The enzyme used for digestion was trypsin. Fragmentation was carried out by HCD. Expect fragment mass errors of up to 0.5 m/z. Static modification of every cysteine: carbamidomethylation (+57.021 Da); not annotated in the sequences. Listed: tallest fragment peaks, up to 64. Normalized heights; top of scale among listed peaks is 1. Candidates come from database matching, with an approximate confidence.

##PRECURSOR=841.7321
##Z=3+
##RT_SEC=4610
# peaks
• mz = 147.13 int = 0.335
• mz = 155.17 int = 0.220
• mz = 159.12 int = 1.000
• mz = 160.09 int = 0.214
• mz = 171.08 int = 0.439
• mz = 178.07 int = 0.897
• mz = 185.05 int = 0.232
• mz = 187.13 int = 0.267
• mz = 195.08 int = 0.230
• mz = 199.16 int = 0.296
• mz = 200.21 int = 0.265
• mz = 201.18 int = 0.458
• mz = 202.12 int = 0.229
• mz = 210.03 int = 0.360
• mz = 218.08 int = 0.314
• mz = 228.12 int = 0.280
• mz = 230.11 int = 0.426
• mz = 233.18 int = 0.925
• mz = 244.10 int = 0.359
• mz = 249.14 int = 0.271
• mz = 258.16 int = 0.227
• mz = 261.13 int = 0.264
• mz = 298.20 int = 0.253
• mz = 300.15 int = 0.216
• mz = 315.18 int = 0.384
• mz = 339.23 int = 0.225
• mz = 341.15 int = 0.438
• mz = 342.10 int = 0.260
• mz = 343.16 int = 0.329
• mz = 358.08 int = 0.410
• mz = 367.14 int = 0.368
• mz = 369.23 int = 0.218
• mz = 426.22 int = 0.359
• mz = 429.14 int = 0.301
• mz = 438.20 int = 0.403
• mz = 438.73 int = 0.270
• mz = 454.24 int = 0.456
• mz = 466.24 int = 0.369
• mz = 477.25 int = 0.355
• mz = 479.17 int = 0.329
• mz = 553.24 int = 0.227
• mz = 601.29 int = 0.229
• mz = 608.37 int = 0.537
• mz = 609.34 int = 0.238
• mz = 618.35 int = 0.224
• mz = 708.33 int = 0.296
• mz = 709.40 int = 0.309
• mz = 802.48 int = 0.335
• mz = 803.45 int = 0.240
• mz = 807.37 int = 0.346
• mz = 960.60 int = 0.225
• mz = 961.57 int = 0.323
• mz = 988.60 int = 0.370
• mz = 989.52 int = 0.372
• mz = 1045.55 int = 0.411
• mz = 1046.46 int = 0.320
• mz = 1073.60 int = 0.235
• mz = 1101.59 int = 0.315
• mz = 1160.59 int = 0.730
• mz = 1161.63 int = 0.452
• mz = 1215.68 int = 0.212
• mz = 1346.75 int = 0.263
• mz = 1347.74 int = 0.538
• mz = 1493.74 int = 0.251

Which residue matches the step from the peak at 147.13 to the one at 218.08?
Gap 70.95: alanine (A), residue mass 71.04.

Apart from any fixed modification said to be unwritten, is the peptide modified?
No reportable modification.

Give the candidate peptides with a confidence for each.
FLQDNIVAEFSVDENGHMSATAK (99%)

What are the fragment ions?
ion	m/z
y1	147.13
y2	218.08
a2	233.18
b2	261.13
y5	477.25
b5-NH3	601.29
y6	608.37
y6+i	609.34
b5	618.35
y8	802.48
y10	1045.55
y10+i	1046.46
y11	1160.59
y11+i	1161.63
y13	1346.75
y14	1493.74

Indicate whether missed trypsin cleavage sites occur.
No missed sites.

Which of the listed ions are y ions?
y1, y2, y5, y6, y8, y10, y11, y13 and y14.

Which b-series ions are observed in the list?
b2 and b5.